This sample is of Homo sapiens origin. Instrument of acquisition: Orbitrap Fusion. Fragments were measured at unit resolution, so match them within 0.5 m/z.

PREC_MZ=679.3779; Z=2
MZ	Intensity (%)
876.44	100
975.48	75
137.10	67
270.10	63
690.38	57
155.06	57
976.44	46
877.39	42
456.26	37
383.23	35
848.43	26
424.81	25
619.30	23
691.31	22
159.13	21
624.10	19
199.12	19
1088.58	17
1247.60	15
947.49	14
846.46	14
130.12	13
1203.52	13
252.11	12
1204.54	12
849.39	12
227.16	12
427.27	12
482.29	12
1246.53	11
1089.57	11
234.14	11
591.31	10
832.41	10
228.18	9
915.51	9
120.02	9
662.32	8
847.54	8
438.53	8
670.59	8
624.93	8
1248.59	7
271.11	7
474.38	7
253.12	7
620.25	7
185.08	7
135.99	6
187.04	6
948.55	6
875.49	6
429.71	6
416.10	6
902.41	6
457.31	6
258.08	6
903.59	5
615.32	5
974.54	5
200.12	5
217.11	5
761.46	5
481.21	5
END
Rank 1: K[Label:13C(6)15N(2)]VM[Oxidation]HLQDVEVK[Label:13C(6)15N(2)] (0.90)
Modified residues: a heavy SILAC label on K1, oxidation on M3 and a heavy SILAC label on K11
Elemental formula: C46[13C]12H100N12[15N]4O18S
Monoisotopic mass: 1356.7406 Da
Mass error: +0.5 ppm
Intensity explained: 44%
Protein match: E3 ubiquitin-protein ligase TRIM4 (TRIM4, Q9C037)
Location: 173-183
Protein's organism: Homo sapiens
Order not fixed by the main ion series: K1-M3, H4-Q6, V8-V10
Marked peaks: 137.10 [y1-H2O+], 155.06 [y1+], 383.23 [y3+ or b3+], 482.29 [y4+], 615.32 [b5-H2O+], 670.59 [prec-H2O++], 761.46 [b6+], 848.43 [a7+], 876.44 [b7+], 877.39 [b7+ M+1], 947.49 [a8+], 975.48 [y8+], 976.44 [y8+ M+1], 1203.52 [b10+]